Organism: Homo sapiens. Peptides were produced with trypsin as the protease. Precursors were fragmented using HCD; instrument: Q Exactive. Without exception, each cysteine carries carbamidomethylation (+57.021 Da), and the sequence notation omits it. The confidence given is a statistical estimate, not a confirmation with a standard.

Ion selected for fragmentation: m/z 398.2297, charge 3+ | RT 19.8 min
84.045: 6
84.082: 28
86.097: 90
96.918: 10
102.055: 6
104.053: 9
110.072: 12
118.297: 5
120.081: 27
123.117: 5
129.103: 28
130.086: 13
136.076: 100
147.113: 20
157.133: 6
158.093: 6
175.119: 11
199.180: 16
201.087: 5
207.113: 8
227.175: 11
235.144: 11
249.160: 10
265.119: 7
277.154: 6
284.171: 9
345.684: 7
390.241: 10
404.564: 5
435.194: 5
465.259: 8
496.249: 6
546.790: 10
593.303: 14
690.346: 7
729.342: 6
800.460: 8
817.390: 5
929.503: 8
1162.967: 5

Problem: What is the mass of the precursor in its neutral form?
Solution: 1191.667 Da, obtained as 3 × (m/z − 1.00728).

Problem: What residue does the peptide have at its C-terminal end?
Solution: Residue: lysine (K).

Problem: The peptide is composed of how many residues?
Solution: It contains 10 residues.

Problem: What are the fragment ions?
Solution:
84.082 imm. K-NH3
86.097 imm. L/I
110.072 imm. H
129.103 y1-H2O
130.086 y1-NH3
136.076 imm. Y
147.113 y1
199.180 a2
227.175 b2
249.160 internal-IY-CO
277.154 internal-IY
284.171 y2
345.684 y6++
390.241 b3
496.249 y4
593.303 y5
690.346 y6

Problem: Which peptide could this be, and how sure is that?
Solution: IIYIPPPDHK (99%)

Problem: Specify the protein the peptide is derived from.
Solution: ATPase family gene 2 protein homolog B (AFG2B, Q9BVQ7), residues 647 to 656.